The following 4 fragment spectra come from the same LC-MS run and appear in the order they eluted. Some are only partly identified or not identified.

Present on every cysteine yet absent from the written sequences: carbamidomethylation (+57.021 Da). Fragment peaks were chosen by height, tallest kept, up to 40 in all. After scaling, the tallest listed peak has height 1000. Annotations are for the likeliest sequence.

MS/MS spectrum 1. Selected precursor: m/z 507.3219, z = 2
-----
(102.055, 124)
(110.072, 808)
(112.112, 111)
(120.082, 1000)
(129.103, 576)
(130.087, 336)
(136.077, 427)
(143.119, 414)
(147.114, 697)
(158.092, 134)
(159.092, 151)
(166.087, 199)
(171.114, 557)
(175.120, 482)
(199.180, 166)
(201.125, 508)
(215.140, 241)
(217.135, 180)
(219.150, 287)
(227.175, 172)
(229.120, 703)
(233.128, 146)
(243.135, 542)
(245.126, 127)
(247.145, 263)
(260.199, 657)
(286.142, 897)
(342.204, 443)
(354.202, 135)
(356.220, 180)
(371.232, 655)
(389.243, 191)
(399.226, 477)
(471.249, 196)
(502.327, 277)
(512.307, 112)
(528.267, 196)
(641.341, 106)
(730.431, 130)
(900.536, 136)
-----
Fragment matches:
  147.11 y(1) +K
  260.20 y(2) +L
  389.24 y(3) +E
  502.33 y(4) +L
  730.43 y(6) +DI
  900.54 y(8) +GI
  171.11 b(2) +IG
  399.23 b(4) +ID
  512.31 b(5) +I
  129.10 y(1)-H2O
  130.09 y(1)-NH3
  371.23 y(3)-H2O
  143.12 a(2)
  286.14 internal-GID
  342.20 internal-IDI
  356.22 internal-ILE
  471.25 internal-DILE
  102.06 immonium E
Rank 1: IGIDILELK
Estimated confidence: 99%
Other contenders: none
Elemental formula: C47H84N10O14 | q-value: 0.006 | Order not shown by the fragments: none

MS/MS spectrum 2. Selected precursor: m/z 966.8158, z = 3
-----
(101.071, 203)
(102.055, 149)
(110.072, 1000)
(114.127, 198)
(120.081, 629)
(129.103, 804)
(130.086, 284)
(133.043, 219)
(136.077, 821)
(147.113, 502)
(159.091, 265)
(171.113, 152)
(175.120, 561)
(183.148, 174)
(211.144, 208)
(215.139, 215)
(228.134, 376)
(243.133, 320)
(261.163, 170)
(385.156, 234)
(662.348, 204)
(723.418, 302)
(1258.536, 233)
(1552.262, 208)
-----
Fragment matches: none made
Rank 1: none found

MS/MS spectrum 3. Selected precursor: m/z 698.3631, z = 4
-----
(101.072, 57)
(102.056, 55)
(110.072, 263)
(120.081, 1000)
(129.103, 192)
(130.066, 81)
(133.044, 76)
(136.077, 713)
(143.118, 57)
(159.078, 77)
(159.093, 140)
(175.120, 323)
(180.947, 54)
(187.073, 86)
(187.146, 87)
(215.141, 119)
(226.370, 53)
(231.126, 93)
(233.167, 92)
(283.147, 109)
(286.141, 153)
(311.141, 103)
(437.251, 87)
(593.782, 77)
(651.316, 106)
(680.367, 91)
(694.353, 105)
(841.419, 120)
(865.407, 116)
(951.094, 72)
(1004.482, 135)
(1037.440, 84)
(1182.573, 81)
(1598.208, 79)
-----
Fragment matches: none made
Rank 1: no confident match

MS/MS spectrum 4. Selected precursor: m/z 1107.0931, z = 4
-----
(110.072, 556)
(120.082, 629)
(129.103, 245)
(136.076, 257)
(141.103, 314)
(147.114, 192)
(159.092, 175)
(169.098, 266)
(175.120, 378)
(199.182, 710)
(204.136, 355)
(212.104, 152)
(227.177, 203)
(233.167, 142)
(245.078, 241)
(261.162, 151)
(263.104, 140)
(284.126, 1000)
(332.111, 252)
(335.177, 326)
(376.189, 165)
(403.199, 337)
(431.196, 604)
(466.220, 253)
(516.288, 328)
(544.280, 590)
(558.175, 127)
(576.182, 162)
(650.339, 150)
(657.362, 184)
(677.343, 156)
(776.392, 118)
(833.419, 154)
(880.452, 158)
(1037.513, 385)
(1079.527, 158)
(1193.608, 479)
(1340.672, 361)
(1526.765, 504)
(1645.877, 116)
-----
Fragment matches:
  147.11 y(1) +K
  204.14 y(2) +G
  335.18 y(3) +M
  466.22 y(4) +M
  650.34 y(6) +AL
  1079.53 y(10)
  227.18 b(2) +LI
  657.36 b(6)
  129.10 y(1)-H2O
  199.18 a(2)
  284.13 internal-PAD
  376.19 internal-DFL
  431.20 internal-PADF
  544.28 internal-PADFL
  677.34 internal-PVHTQN
  110.07 immonium H
  120.08 immonium F
Rank 1: LIPADFLIPVHTQNPIQGGLHHEILMSNFLAQTEALMMGK
Estimated confidence: 60%
Other contenders: none

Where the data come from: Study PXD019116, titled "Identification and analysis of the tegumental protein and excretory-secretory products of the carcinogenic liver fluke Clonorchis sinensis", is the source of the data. The study covers Rattus norvegicus and Clonorchis sinensis. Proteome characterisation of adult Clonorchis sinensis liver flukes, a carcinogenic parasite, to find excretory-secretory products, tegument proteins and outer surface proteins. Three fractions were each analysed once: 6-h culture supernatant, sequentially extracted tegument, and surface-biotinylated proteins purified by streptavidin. Proteins in urea lysis buffer were acetone precipitated, reduced, alkylated and trypsin digested, then desalted on Strata X SPE. NanoLC (EASY-nLC 1000, C18) coupled to an LTQ Orbitrap Elite, data-dependent top-20 HCD. The digestion used trypsin. Instrument for these spectra: LTQ Orbitrap Elite.